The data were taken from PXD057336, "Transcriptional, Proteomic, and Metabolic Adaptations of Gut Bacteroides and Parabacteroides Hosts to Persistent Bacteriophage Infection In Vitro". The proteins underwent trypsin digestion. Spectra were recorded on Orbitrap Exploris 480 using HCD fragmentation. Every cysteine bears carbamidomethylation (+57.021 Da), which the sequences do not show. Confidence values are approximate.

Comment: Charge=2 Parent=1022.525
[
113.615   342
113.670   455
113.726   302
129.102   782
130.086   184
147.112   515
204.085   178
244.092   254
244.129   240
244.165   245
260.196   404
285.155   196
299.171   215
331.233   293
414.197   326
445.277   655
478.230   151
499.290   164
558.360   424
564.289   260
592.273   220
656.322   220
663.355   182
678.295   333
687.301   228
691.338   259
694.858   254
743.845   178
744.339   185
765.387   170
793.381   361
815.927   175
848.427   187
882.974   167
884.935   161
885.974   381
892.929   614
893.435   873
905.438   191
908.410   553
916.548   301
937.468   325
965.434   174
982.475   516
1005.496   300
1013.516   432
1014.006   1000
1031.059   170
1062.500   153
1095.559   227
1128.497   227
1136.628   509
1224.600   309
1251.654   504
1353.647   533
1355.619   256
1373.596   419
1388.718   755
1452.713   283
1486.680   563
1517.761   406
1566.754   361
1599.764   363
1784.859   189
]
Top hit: GINELEHDGYSSAIINAIK [confident, 99%]
Modified residues: none | Calculated mass: 2043.0273 Da | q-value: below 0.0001 | Source protein: Pyrroline-5-carboxylate reductase (proC, A0A6N2X8M3) | Residues: 236-254 | Neutral mass: 2043.035 Da
Annotated peaks: 129.10 y(1)-H2O | 130.09 y(1)-NH3 | 147.11 y(1) | 244.09 internal NE | 260.20 y(2) | 285.16 b(3) | 299.17 internal INA | 331.23 y(3) | 414.20 b(4) | 445.28 y(4) | 558.36 y(5) | 656.32 b(6) | 678.30 b(13)-H2O++ | 687.30 b(13)++ | 694.86 y(13)++ | 743.85 b(14)++ | 765.39 a(7) | 793.38 b(7) | 815.93 y(15)++ | 892.93 b(17)++ | 893.44 b(17)++ M+1 | 908.41 b(8) | 916.55 y(9) | 937.47 y(17)++ | 965.43 b(9) | 1013.52 parent-H2O++ | 1014.01 parent-NH3++ | 1128.50 b(10) | 1136.63 y(11) | 1251.65 y(12) | 1373.60 b(13) | 1388.72 y(13) | 1486.68 b(14) | 1517.76 y(14) | 1599.76 b(15) | 1784.86 b(17)